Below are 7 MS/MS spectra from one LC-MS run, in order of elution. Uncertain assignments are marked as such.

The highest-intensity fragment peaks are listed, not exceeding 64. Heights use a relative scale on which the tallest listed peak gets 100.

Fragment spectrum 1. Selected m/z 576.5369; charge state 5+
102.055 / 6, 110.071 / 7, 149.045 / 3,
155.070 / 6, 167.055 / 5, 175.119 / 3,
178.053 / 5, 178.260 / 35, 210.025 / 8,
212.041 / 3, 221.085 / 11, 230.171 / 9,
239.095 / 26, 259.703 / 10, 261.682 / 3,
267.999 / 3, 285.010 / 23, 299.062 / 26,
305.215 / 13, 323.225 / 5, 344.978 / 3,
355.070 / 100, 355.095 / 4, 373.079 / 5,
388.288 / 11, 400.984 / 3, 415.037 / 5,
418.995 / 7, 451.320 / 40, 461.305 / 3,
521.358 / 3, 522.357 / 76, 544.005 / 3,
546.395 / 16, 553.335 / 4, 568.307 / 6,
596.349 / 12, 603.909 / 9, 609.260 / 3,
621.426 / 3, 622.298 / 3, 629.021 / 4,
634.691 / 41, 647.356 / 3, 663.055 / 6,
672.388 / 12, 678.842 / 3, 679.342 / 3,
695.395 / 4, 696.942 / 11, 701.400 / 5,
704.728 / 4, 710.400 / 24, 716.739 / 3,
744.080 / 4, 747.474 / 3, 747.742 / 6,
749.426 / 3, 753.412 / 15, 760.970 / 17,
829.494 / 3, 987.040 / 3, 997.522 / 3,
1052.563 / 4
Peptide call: K[+304.2071]IIK[+304.2071]DGEQHEDLNEVAK[+304.2071]
Estimated confidence: 70%
Next best: [+304.2071]-KIIK[+304.2071]DGEQHEDLNEVAK[+304.2071] - 25%
Observed mass: 2877.648 Da
Peak annotations (first sequence):
102.055 / 6 "imm E", 110.071 / 7 "imm H", 149.045 / 3 "unknown",
155.070 / 6 "unknown", 167.055 / 5 "unknown", 175.119 / 3 "unknown",
178.053 / 5 "unknown", 178.260 / 35 "unknown", 210.025 / 8 "unknown",
212.041 / 3 "unknown", 221.085 / 11 "unknown", 230.171 / 9 "unknown",
239.095 / 26 "unknown", 259.703 / 10 "unknown", 261.682 / 3 "y2++",
267.999 / 3 "unknown", 285.010 / 23 "unknown", 299.062 / 26 "unknown",
305.215 / 13 "intact tag", 323.225 / 5 "unknown", 344.978 / 3 "unknown",
355.070 / 100 "unknown", 355.095 / 4 "unknown", 373.079 / 5 "unknown",
388.288 / 11 "unknown", 400.984 / 3 "unknown", 415.037 / 5 "unknown",
418.995 / 7 "unknown", 451.320 / 40 "y1", 461.305 / 3 "unknown",
521.358 / 3 "unknown", 522.357 / 76 "y2", 544.005 / 3 "unknown",
546.395 / 16 "b2", 553.335 / 4 "b9+++", 568.307 / 6 "unknown",
596.349 / 12 "b10+++", 603.909 / 9 "b5++", 609.260 / 3 "unknown",
621.426 / 3 "y3", 622.298 / 3 "unknown", 629.021 / 4 "unknown",
634.691 / 41 "b11+++", 647.356 / 3 "unknown", 663.055 / 6 "unknown",
672.388 / 12 "b12+++", 678.842 / 3 "unknown", 679.342 / 3 "unknown",
695.395 / 4 "unknown", 696.942 / 11 "b7++", 701.400 / 5 "unknown",
704.728 / 4 "unknown", 710.400 / 24 "b13+++", 716.739 / 3 "unknown",
744.080 / 4 "unknown", 747.474 / 3 "unknown", 747.742 / 6 "unknown",
749.426 / 3 "unknown", 753.412 / 15 "b14+++", 760.970 / 17 "b8++",
829.494 / 3 "b9++", 987.040 / 3 "unknown", 997.522 / 3 "unknown",
1052.563 / 4 "unknown"

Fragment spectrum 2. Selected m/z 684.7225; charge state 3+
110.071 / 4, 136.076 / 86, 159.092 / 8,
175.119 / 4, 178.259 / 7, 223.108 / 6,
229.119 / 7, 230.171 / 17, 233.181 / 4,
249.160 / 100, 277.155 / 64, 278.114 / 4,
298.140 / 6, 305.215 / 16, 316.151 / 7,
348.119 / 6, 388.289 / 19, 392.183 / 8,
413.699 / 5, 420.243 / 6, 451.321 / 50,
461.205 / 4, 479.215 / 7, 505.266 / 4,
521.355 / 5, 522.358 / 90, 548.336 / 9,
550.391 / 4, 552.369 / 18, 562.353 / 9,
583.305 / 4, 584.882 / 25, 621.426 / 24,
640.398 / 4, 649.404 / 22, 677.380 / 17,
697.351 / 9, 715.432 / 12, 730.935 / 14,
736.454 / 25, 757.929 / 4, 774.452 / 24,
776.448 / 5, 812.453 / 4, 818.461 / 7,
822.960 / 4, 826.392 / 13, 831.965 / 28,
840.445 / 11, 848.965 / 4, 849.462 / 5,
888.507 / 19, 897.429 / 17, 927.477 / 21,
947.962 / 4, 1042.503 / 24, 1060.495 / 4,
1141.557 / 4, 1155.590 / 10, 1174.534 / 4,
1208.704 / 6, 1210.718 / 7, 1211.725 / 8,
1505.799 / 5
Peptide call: LYIDSYEK[+304.2071]DVAK[+304.2071]
Estimated confidence: 99%
Next best: none found
Matched intensity: 70% | Observed mass: 2051.146 Da
Peak annotations:
110.071 / 4 "unknown", 136.076 / 86 "imm Y", 159.092 / 8 "unknown",
175.119 / 4 "unknown", 178.259 / 7 "unknown", 223.108 / 6 "unknown",
229.119 / 7 "int. ID", 230.171 / 17 "unknown", 233.181 / 4 "unknown",
249.160 / 100 "a2", 277.155 / 64 "b2", 278.114 / 4 "unknown",
298.140 / 6 "int. IDS-H2O", 305.215 / 16 "intact tag", 316.151 / 7 "int. IDS",
348.119 / 6 "unknown", 388.289 / 19 "unknown", 392.183 / 8 "int. YID",
413.699 / 5 "unknown", 420.243 / 6 "unknown", 451.321 / 50 "y1",
461.205 / 4 "unknown", 479.215 / 7 "int. YIDS", 505.266 / 4 "b4",
521.355 / 5 "unknown", 522.358 / 90 "y2", 548.336 / 9 "int. K[+304.2071]D",
550.391 / 4 "unknown", 552.369 / 18 "unknown", 562.353 / 9 "int. EK[+304.2071]",
583.305 / 4 "unknown", 584.882 / 25 "y5++", 621.426 / 24 "y3",
640.398 / 4 "y6-H2O++", 649.404 / 22 "y6++", 677.380 / 17 "int. EK[+304.2071]D",
697.351 / 9 "unknown", 715.432 / 12 "unknown", 730.935 / 14 "y7++",
736.454 / 25 "y4", 757.929 / 4 "unknown", 774.452 / 24 "y8++",
776.448 / 5 "int. EK[+304.2071]DV", 812.453 / 4 "int. SYEK[+304.2071]", 818.461 / 7 "unknown",
822.960 / 4 "y9-H2O++", 826.392 / 13 "unknown", 831.965 / 28 "y9++",
840.445 / 11 "int. YEK[+304.2071]D", 848.965 / 4 "unknown", 849.462 / 5 "unknown",
888.507 / 19 "y10++", 897.429 / 17 "unknown", 927.477 / 21 "unknown",
947.962 / 4 "unknown", 1042.503 / 24 "unknown", 1060.495 / 4 "unknown",
1141.557 / 4 "unknown", 1155.590 / 10 "unknown", 1174.534 / 4 "unknown",
1208.704 / 6 "unknown", 1210.718 / 7 "unknown", 1211.725 / 8 "unknown",
1505.799 / 5 "unknown"

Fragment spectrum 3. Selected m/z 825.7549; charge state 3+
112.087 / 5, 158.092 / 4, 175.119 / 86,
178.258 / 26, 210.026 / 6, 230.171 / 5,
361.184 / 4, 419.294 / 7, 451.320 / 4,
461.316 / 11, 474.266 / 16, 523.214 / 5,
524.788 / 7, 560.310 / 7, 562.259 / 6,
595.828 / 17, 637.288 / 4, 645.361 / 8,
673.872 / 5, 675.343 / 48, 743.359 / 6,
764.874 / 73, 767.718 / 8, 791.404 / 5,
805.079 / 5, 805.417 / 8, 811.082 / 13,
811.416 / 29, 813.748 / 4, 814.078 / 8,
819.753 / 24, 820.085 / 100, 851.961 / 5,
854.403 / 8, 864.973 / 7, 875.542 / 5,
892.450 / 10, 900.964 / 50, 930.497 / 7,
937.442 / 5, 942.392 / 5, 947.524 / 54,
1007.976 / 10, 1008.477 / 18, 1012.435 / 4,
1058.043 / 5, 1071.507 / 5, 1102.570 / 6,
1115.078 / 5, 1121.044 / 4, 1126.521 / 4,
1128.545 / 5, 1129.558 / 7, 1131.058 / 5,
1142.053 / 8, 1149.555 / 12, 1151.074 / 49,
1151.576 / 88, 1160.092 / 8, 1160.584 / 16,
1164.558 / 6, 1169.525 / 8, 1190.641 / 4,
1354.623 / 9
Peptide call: [+304.2071]-RGTGGVDTAAVGAVFDISNADR plus a sodium ion in place of a proton (+21.982 Da), site not determined
Estimated confidence: 90%
Next best: none found
Observed mass: 2474.243 Da
Peak annotations:
112.087 / 5 "imm R-NH3", 158.092 / 4 "y1-NH3", 175.119 / 86 "y1",
178.258 / 26 "unknown", 210.026 / 6 "unknown", 230.171 / 5 "unknown",
361.184 / 4 "y3", 419.294 / 7 "unknown", 451.320 / 4 "unknown",
461.316 / 11 "b1", 474.266 / 16 "b7++", 523.214 / 5 "unknown",
524.788 / 7 "b8++", 560.310 / 7 "b9++", 562.259 / 6 "y5",
595.828 / 17 "b10++", 637.288 / 4 "unknown", 645.361 / 8 "b11++",
673.872 / 5 "b12++", 675.343 / 48 "y6", 743.359 / 6 "unknown",
764.874 / 73 "y15++", 767.718 / 8 "unknown", 791.404 / 5 "unknown",
805.079 / 5 "unknown", 805.417 / 8 "unknown", 811.082 / 13 "unknown",
811.416 / 29 "unknown", 813.748 / 4 "unknown", 814.078 / 8 "unknown",
819.753 / 24 "parent-H2O+++", 820.085 / 100 "parent-NH3+++", 851.961 / 5 "unknown",
854.403 / 8 "unknown", 864.973 / 7 "unknown", 875.542 / 5 "unknown",
892.450 / 10 "b16-NH3++", 900.964 / 50 "b16++", 930.497 / 7 "b7-NH3",
937.442 / 5 "unknown", 942.392 / 5 "y8-NH3", 947.524 / 54 "b7",
1007.976 / 10 "y21++", 1008.477 / 18 "y21++ isotope", 1012.435 / 4 "unknown",
1058.043 / 5 "b19++", 1071.507 / 5 "unknown", 1102.570 / 6 "unknown",
1115.078 / 5 "unknown", 1121.044 / 4 "unknown", 1126.521 / 4 "unknown",
1128.545 / 5 "unknown", 1129.558 / 7 "unknown", 1131.058 / 5 "unknown",
1142.053 / 8 "unknown", 1149.555 / 12 "unknown", 1151.074 / 49 "b21++",
1151.576 / 88 "b21++ isotope", 1160.092 / 8 "unknown", 1160.584 / 16 "unknown",
1164.558 / 6 "unknown", 1169.525 / 8 "y11-NH3", 1190.641 / 4 "b10",
1354.623 / 9 "unknown"

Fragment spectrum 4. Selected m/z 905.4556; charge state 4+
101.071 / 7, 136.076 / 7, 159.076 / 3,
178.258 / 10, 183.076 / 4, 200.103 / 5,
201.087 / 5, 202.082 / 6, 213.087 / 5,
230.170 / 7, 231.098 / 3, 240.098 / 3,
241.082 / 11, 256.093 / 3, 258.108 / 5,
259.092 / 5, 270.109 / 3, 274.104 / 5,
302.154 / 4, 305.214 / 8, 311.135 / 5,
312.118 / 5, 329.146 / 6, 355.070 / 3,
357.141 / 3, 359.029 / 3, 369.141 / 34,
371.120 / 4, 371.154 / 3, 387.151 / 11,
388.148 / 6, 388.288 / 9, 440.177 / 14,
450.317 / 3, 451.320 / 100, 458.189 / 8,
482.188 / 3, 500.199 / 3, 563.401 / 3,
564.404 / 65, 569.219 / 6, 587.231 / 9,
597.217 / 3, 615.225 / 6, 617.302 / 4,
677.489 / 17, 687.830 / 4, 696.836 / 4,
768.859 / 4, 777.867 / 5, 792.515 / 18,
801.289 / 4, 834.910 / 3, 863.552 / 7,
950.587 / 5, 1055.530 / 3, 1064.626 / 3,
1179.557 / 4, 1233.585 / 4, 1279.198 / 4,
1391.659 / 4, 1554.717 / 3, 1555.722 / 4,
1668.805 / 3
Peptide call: EEQAEPDGTEDADK[+304.2071]SAYLMGLNSADLLK[+304.2071]
Estimated confidence: 90%
Next best: none found
Matched intensity: 79% | Observed mass: 3617.793 Da
Peak annotations:
101.071 / 7 "imm Q", 136.076 / 7 "imm Y", 159.076 / 3 "int. GT",
178.258 / 10 "unknown", 183.076 / 4 "int. AE-H2O", 200.103 / 5 "int. QA",
201.087 / 5 "int. AE", 202.082 / 6 "int. NS", 213.087 / 5 "int. PD",
230.170 / 7 "unknown", 231.098 / 3 "a2", 240.098 / 3 "int. EQ-H2O",
241.082 / 11 "b2-H2O", 256.093 / 3 "int. DGT-H2O", 258.108 / 5 "int. EQ",
259.092 / 5 "b2", 270.109 / 3 "int. PDG", 274.104 / 5 "int. DGT",
302.154 / 4 "int. LMG", 305.214 / 8 "intact tag", 311.135 / 5 "int. EQA-H2O",
312.118 / 5 "unknown", 329.146 / 6 "int. EQA", 355.070 / 3 "unknown",
357.141 / 3 "unknown", 359.029 / 3 "unknown", 369.141 / 34 "b3-H2O",
371.120 / 4 "unknown", 371.154 / 3 "int. PDGT", 387.151 / 11 "b3",
388.148 / 6 "int. NSAD", 388.288 / 9 "unknown", 440.177 / 14 "b4-H2O",
450.317 / 3 "unknown", 451.320 / 100 "y1", 458.189 / 8 "b4",
482.188 / 3 "unknown", 500.199 / 3 "int. PDGTE", 563.401 / 3 "unknown",
564.404 / 65 "y2", 569.219 / 6 "b5-H2O", 587.231 / 9 "b5",
597.217 / 3 "unknown", 615.225 / 6 "int. PDGTED", 617.302 / 4 "unknown",
677.489 / 17 "y3", 687.830 / 4 "unknown", 696.836 / 4 "unknown",
768.859 / 4 "unknown", 777.867 / 5 "unknown", 792.515 / 18 "y4",
801.289 / 4 "unknown", 834.910 / 3 "unknown", 863.552 / 7 "y5",
950.587 / 5 "y6", 1055.530 / 3 "unknown", 1064.626 / 3 "y7",
1179.557 / 4 "unknown", 1233.585 / 4 "unknown", 1279.198 / 4 "unknown",
1391.659 / 4 "unknown", 1554.717 / 3 "unknown", 1555.722 / 4 "unknown",
1668.805 / 3 "unknown"

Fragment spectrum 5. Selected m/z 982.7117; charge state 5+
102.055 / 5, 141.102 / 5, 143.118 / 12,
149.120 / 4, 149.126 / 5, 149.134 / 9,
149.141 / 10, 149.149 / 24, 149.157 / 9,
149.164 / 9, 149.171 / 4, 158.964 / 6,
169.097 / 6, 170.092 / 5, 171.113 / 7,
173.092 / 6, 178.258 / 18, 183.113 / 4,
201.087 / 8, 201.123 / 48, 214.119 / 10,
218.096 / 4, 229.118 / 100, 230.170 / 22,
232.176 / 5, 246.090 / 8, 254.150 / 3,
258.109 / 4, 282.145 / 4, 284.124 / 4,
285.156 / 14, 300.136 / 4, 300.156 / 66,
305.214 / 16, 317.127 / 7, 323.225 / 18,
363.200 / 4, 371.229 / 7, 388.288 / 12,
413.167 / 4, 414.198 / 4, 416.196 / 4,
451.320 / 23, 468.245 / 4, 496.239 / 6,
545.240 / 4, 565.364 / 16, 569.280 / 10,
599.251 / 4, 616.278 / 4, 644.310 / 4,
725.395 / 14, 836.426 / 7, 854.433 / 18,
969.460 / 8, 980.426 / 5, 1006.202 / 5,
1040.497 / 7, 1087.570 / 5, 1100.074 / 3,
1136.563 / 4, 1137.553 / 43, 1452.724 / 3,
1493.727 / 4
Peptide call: [+304.2071]-VEAVNMAEGIIHDTETK[+304.2071]MEEFK[+304.2071]DQLPADEC[+57.0215]NK[+304.2071] at M+1
Estimated confidence: 80%
Next best: [+304.2071]-VEAVN[+0.9840]MAEGIIHDTETK[+304.2071]MEEFK[+304.2071]DQLPADEC[+57.0215]NK[+304.2071] - 10%
Observed mass: 4908.522 Da (M+1 peak)
Peak annotations (first sequence):
102.055 / 5 "imm E", 141.102 / 5 "unknown", 143.118 / 12 "unknown",
149.120 / 4 "unknown", 149.126 / 5 "unknown", 149.134 / 9 "unknown",
149.141 / 10 "unknown", 149.149 / 24 "unknown", 149.157 / 9 "unknown",
149.164 / 9 "unknown", 149.171 / 4 "unknown", 158.964 / 6 "unknown",
169.097 / 6 "unknown", 170.092 / 5 "unknown", 171.113 / 7 "unknown",
173.092 / 6 "unknown", 178.258 / 18 "unknown", 183.113 / 4 "unknown",
201.087 / 8 "unknown", 201.123 / 48 "unknown", 214.119 / 10 "unknown",
218.096 / 4 "unknown", 229.118 / 100 "unknown", 230.170 / 22 "unknown",
232.176 / 5 "unknown", 246.090 / 8 "unknown", 254.150 / 3 "unknown",
258.109 / 4 "int. AEG", 282.145 / 4 "int. EAV-H2O", 284.124 / 4 "int. PAD",
285.156 / 14 "int. AVN", 300.136 / 4 "unknown", 300.156 / 66 "int. EAV",
305.214 / 16 "intact tag", 317.127 / 7 "int. NMA", 323.225 / 18 "unknown",
363.200 / 4 "y3++", 371.229 / 7 "unknown", 388.288 / 12 "unknown",
413.167 / 4 "int. PADE", 414.198 / 4 "int. EAVN", 416.196 / 4 "int. AVNM",
451.320 / 23 "y1", 468.245 / 4 "unknown", 496.239 / 6 "unknown",
545.240 / 4 "unknown", 565.364 / 16 "y2", 569.280 / 10 "y7++",
599.251 / 4 "unknown", 616.278 / 4 "unknown", 644.310 / 4 "unknown",
725.395 / 14 "y3", 836.426 / 7 "y4-H2O", 854.433 / 18 "y4",
969.460 / 8 "y5", 980.426 / 5 "unknown", 1006.202 / 5 "unknown",
1040.497 / 7 "y6", 1087.570 / 5 "unknown", 1100.074 / 3 "unknown",
1136.563 / 4 "unknown", 1137.553 / 43 "y7", 1452.724 / 3 "unknown",
1493.727 / 4 "y10"

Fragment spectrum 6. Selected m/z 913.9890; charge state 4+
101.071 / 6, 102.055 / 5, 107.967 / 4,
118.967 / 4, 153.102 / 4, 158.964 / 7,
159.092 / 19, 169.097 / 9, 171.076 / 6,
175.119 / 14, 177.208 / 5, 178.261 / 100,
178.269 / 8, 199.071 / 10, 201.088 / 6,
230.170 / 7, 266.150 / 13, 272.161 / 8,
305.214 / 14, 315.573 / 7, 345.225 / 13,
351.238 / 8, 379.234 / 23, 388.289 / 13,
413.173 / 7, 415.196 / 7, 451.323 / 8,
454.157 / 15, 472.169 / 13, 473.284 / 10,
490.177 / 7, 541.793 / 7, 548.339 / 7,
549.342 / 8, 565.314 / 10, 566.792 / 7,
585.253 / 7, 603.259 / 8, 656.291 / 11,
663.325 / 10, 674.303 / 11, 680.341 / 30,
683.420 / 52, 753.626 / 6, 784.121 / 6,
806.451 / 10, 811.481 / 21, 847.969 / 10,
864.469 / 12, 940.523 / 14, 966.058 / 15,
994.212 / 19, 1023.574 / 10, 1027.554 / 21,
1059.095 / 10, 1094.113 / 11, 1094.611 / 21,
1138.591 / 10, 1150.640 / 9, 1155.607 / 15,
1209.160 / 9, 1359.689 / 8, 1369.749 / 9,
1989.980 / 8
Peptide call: ESDTGLAPPALWDLAADK[+304.2071]QTLQSEQPLQVAR
Estimated confidence: 90%
Next best: none found
Matched intensity: 53% | Observed mass: 3651.927 Da
Peak annotations:
101.071 / 6 "imm Q", 102.055 / 5 "a1", 107.967 / 4 "unknown",
118.967 / 4 "unknown", 153.102 / 4 "unknown", 158.964 / 7 "unknown",
159.092 / 19 "imm W", 169.097 / 9 "unknown", 171.076 / 6 "unknown",
175.119 / 14 "y1", 177.208 / 5 "unknown", 178.261 / 100 "unknown",
178.269 / 8 "unknown", 199.071 / 10 "b2-H2O", 201.088 / 6 "unknown",
230.170 / 7 "unknown", 266.150 / 13 "int. APP", 272.161 / 8 "int. TGL",
305.214 / 14 "intact tag", 315.573 / 7 "unknown", 345.225 / 13 "y3",
351.238 / 8 "unknown", 379.234 / 23 "int. LAPP", 388.289 / 13 "unknown",
413.173 / 7 "unknown", 415.196 / 7 "int. LWD", 451.323 / 8 "unknown",
454.157 / 15 "unknown", 472.169 / 13 "b5-H2O", 473.284 / 10 "y4",
490.177 / 7 "b5", 541.793 / 7 "unknown", 548.339 / 7 "unknown",
549.342 / 8 "unknown", 565.314 / 10 "int. PPALW", 566.792 / 7 "unknown",
585.253 / 7 "b6-H2O", 603.259 / 8 "b6", 656.291 / 11 "b7-H2O",
663.325 / 10 "unknown", 674.303 / 11 "b7", 680.341 / 30 "int. PPALWD",
683.420 / 52 "y6", 753.626 / 6 "unknown", 784.121 / 6 "unknown",
806.451 / 10 "unknown", 811.481 / 21 "y7", 847.969 / 10 "unknown",
864.469 / 12 "unknown", 940.523 / 14 "y8", 966.058 / 15 "unknown",
994.212 / 19 "unknown", 1023.574 / 10 "unknown", 1027.554 / 21 "y9",
1059.095 / 10 "unknown", 1094.113 / 11 "y17++", 1094.611 / 21 "y17++ isotope",
1138.591 / 10 "y10-NH3", 1150.640 / 9 "y18++", 1155.607 / 15 "y10",
1209.160 / 9 "unknown", 1359.689 / 8 "unknown", 1369.749 / 9 "y12",
1989.980 / 8 "unknown"

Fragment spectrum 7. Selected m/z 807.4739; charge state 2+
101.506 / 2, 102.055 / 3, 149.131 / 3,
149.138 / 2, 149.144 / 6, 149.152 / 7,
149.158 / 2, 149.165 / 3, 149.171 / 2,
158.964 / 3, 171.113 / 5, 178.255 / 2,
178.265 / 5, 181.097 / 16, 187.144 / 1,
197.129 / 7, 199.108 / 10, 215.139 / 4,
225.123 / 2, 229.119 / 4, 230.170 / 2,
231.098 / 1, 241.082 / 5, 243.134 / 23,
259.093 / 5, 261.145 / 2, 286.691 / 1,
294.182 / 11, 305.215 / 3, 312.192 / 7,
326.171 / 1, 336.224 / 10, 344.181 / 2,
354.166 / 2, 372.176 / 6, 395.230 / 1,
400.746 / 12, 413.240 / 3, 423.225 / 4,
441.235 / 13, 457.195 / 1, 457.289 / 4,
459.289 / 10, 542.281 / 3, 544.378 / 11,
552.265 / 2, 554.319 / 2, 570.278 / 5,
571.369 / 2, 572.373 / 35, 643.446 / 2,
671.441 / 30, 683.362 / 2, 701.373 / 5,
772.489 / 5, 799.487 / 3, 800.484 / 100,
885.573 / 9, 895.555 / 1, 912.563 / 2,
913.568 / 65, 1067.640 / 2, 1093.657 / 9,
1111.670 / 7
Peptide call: [+304.2071]-PGIVELPTLEEL
Estimated confidence: 99%
Next best: none found
Matched intensity: 82% | Observed mass: 1612.933 Da
Peak annotations:
101.506 / 2 "unknown", 102.055 / 3 "imm E", 149.131 / 3 "unknown",
149.138 / 2 "unknown", 149.144 / 6 "unknown", 149.152 / 7 "unknown",
149.158 / 2 "unknown", 149.165 / 3 "unknown", 149.171 / 2 "unknown",
158.964 / 3 "unknown", 171.113 / 5 "int. GI", 178.255 / 2 "unknown",
178.265 / 5 "unknown", 181.097 / 16 "int. PT-H2O", 187.144 / 1 "int. TL-CO",
197.129 / 7 "int. TL-H2O", 199.108 / 10 "int. PT", 215.139 / 4 "int. TL",
225.123 / 2 "unknown", 229.119 / 4 "int. VE", 230.170 / 2 "unknown",
231.098 / 1 "int. EE-CO", 241.082 / 5 "int. EE-H2O", 243.134 / 23 "y2-H2O",
259.093 / 5 "int. EE", 261.145 / 2 "y2", 286.691 / 1 "unknown",
294.182 / 11 "int. LPT-H2O", 305.215 / 3 "intact tag", 312.192 / 7 "int. LPT",
326.171 / 1 "int. TLE-H2O", 336.224 / 10 "unknown", 344.181 / 2 "int. TLE",
354.166 / 2 "unknown", 372.176 / 6 "y3-H2O", 395.230 / 1 "unknown",
400.746 / 12 "unknown", 413.240 / 3 "unknown", 423.225 / 4 "unknown",
441.235 / 13 "int. ELPT", 457.195 / 1 "unknown", 457.289 / 4 "unknown",
459.289 / 10 "b2", 542.281 / 3 "unknown", 544.378 / 11 "a3",
552.265 / 2 "unknown", 554.319 / 2 "unknown", 570.278 / 5 "int. PTLEE",
571.369 / 2 "unknown", 572.373 / 35 "b3", 643.446 / 2 "a4",
671.441 / 30 "b4", 683.362 / 2 "y6-H2O", 701.373 / 5 "y6",
772.489 / 5 "a5", 799.487 / 3 "unknown", 800.484 / 100 "b5",
885.573 / 9 "a6", 895.555 / 1 "b6-H2O", 912.563 / 2 "unknown",
913.568 / 65 "b6", 1067.640 / 2 "unknown", 1093.657 / 9 "b8-H2O",
1111.670 / 7 "b8"

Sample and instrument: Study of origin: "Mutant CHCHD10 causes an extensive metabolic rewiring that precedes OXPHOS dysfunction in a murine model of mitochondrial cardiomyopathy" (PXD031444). The sample material stems from Mus musculus. Sample details: material: heart. Protease: trypsin. Mass spectrometer Orbitrap Fusion Lumos, fragmentation HCD.